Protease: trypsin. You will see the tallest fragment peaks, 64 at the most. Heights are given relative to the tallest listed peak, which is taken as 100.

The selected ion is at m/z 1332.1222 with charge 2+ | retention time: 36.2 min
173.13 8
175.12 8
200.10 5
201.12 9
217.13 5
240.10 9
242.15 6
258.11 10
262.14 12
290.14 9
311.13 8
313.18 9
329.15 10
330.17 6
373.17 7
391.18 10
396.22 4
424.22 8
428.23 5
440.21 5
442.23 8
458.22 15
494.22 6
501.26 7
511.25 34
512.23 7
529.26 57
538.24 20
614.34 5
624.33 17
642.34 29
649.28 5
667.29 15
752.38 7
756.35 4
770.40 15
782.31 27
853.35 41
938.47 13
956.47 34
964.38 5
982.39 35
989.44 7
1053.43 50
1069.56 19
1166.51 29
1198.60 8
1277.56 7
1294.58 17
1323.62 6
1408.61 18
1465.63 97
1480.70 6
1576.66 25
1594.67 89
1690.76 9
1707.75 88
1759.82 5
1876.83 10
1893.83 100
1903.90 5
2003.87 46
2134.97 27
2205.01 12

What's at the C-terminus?
Lysine, K.

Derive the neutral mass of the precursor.
Computed: 2662.230 Da. Method: (m/z − 1.00728) × 2.

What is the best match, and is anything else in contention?
SIEQAIQWLEGNQLAEADEFEDK
Reliability: 99%

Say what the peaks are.
173.13 (a(2)), 200.10 (QA internal), 201.12 (b(2)), 240.10 (EQ-H2O internal), 242.15 (IQ internal), 258.11 (EQ internal), 262.14 (y(2)), 313.18 (QAI internal), 330.17 (b(3)), 373.17 (y(3)-H2O), 391.18 (y(3)), 428.23 (IQW internal), 440.21 (b(4)-H2O), 442.23 (IEQA internal), 458.22 (b(4)), 501.26 (a(5)), 511.25 (b(5)-H2O), 512.23 (b(5)-NH3), 529.26 (b(5)), 538.24 (y(4)), 614.34 (a(6)), 624.33 (b(6)-H2O), 642.34 (b(6)), 649.28 (y(5)-H2O), 667.29 (y(5)), 752.38 (b(7)-H2O), 770.40 (b(7)), 782.31 (y(6)), 853.35 (y(7)), 938.47 (b(8)-H2O), 956.47 (b(8)), 964.38 (y(8)-H2O), 982.39 (y(8)), 1053.43 (y(9)), 1069.56 (b(9)), 1166.51 (y(10)), 1198.60 (b(10)), 1294.58 (y(11)), 1408.61 (y(12)), 1465.63 (y(13)), 1480.70 (b(13)-NH3), 1576.66 (y(14)-H2O), 1594.67 (y(14)), 1707.75 (y(15)), 1876.83 (y(16)-NH3), 1893.83 (y(16)), 2003.87 (y(17)-H2O), 2134.97 (y(18))